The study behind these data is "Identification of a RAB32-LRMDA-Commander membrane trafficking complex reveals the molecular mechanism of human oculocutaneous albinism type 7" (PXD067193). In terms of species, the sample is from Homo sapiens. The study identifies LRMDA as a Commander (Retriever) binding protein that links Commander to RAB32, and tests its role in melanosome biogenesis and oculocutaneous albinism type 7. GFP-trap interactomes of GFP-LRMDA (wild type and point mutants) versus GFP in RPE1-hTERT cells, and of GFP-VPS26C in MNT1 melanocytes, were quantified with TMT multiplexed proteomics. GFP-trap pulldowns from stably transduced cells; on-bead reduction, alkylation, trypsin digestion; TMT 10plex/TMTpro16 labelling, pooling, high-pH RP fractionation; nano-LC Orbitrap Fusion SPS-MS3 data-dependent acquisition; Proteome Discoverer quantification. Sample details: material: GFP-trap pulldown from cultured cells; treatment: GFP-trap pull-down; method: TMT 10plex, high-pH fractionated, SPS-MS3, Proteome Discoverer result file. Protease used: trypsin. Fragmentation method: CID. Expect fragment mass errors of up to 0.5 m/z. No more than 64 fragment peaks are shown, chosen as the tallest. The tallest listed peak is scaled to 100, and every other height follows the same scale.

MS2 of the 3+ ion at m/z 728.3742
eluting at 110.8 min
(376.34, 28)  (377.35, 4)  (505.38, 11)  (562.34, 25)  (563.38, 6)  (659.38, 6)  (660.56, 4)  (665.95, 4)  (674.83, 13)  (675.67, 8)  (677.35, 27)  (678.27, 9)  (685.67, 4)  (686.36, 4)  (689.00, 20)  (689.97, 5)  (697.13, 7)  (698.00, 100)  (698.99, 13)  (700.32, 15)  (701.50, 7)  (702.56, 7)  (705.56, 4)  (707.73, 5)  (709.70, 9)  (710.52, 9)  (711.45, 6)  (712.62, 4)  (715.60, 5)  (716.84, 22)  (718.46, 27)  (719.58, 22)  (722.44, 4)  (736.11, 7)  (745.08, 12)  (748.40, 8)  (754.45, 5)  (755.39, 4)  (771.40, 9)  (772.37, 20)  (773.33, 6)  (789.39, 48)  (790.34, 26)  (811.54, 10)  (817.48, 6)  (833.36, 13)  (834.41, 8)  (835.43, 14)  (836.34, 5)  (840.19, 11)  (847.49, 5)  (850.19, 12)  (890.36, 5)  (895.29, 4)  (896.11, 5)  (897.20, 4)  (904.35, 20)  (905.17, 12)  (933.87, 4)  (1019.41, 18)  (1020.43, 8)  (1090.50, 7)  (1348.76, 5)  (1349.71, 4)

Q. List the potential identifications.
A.
* EIFTNLAPFSEVSADGEK(+229.16): 99%

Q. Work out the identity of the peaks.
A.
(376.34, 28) [y1]  (377.35, 4) [y1 13C]  (505.38, 11) [y2]  (562.34, 25) [y3]  (563.38, 6) [y3 13C]  (659.38, 6) [y4-H2O]  (660.56, 4) [?]  (665.95, 4) [b12-H2O 2+]  (674.83, 13) [b12 2+]  (675.67, 8) [?]  (677.35, 27) [y4]  (678.27, 9) [y4 13C]  (685.67, 4) [?]  (686.36, 4) [?]  (689.00, 20) [y11-H2O 2+]  (689.97, 5) [?]  (697.13, 7) [?]  (698.00, 100) [y11 2+]  (698.99, 13) [?]  (700.32, 15) [b6-H2O]  (701.50, 7) [b6-H2O 13C]  (702.56, 7) [?]  (705.56, 4) [?]  (707.73, 5) [?]  (709.70, 9) [?]  (710.52, 9) [?]  (711.45, 6) [?]  (712.62, 4) [?]  (715.60, 5) [?]  (716.84, 22) [?]  (718.46, 27) [b6 or b13 2+]  (719.58, 22) [?]  (722.44, 4) [?]  (736.11, 7) [?]  (745.08, 12) [b14-H2O 2+]  (748.40, 8) [y5]  (754.45, 5) [?]  (755.39, 4) [?]  (771.40, 9) [b7-H2O]  (772.37, 20) [b7-NH3]  (773.33, 6) [b7-NH3 13C]  (789.39, 48) [b7]  (790.34, 26) [b7 13C]  (811.54, 10) [b15 2+]  (817.48, 6) [y6-H2O]  (833.36, 13) [?]  (834.41, 8) [?]  (835.43, 14) [y6]  (836.34, 5) [y6 13C]  (840.19, 11) [b16 2+]  (847.49, 5) [?]  (850.19, 12) [?]  (890.36, 5) [?]  (895.29, 4) [?]  (896.11, 5) [?]  (897.20, 4) [?]  (904.35, 20) [b17 2+]  (905.17, 12) [?]  (933.87, 4) [?]  (1019.41, 18) [?]  (1020.43, 8) [?]  (1090.50, 7) [?]  (1348.76, 5) [b12]  (1349.71, 4) [b12 13C]

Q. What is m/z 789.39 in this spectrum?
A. Assignment for m/z 789.39: b7, i.e. the first 7 residues (EIFTNLA), charge 1+.

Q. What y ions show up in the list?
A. y1, y2, y3, y4, y5, y6 and y11.

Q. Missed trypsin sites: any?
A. No, none.

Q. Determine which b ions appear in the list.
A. b7, b12, b15, b16 and b17.